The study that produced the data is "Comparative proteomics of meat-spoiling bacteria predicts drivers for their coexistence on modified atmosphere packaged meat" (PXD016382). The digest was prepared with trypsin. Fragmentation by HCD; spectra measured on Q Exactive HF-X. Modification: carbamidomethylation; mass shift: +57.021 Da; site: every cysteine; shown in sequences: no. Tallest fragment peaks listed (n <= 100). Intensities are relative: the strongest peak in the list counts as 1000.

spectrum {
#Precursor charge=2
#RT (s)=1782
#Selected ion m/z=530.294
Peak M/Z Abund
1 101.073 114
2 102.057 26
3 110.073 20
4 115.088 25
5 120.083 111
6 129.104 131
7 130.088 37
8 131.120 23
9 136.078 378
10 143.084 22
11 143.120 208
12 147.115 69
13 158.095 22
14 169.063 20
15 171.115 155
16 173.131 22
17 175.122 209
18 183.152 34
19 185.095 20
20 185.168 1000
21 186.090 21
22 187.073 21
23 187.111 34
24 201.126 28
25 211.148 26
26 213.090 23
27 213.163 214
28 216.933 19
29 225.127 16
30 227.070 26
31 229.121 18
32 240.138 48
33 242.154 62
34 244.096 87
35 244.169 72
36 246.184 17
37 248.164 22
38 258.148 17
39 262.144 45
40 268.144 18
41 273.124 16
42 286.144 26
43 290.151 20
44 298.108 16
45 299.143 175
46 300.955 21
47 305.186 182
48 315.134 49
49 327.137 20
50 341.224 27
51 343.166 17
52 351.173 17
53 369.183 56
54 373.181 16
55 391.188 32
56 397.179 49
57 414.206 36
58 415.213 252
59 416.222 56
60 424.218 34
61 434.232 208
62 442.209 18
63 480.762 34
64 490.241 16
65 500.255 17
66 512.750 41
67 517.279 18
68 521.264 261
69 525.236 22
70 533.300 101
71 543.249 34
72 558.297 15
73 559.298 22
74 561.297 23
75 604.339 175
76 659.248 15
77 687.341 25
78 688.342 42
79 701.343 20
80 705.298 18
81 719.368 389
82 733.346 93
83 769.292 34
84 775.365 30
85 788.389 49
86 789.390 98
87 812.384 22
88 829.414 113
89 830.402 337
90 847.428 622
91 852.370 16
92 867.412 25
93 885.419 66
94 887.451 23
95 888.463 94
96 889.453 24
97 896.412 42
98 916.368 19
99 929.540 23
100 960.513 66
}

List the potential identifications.
1. VIQDAVEGTK (confidence 99%)

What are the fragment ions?
101.073 (imm Q) | 102.057 (imm E) | 129.104 (y1-H2O) | 130.088 (y1-NH3) | 143.120 (internal AV-CO) | 147.115 (y1) | 171.115 (internal AV) | 185.168 (a2) | 187.073 (internal DA) | 201.126 (internal VE-CO) | 213.163 (b2) | 229.121 (internal VE) | 242.154 (internal IQ) | 244.096 (internal QD) | 248.164 (y2) | 258.148 (y5-H2O++) | 286.144 (internal DAV) | 305.186 (y3) | 315.134 (internal QDA) | 341.224 (b3) | 414.206 (internal QDAV) | 415.213 (y8-H2O++) | 416.222 (y4-H2O) | 424.218 (y8++) | 434.232 (y4) | 480.762 (y9++) | 533.300 (y5) | 604.339 (y6) | 719.368 (y7) | 829.414 (y8-H2O) | 830.402 (y8-NH3) | 847.428 (y8) | 960.513 (y9)

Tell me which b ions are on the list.
b2 and b3.

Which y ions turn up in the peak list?
y1, y2, y3, y4, y5, y6, y7, y8 and y9.

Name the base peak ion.
The peak at m/z 185.168 comes from a2, that is, the first 2 residues (VI), charge 1+, minus CO.

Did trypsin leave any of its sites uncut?
No, none.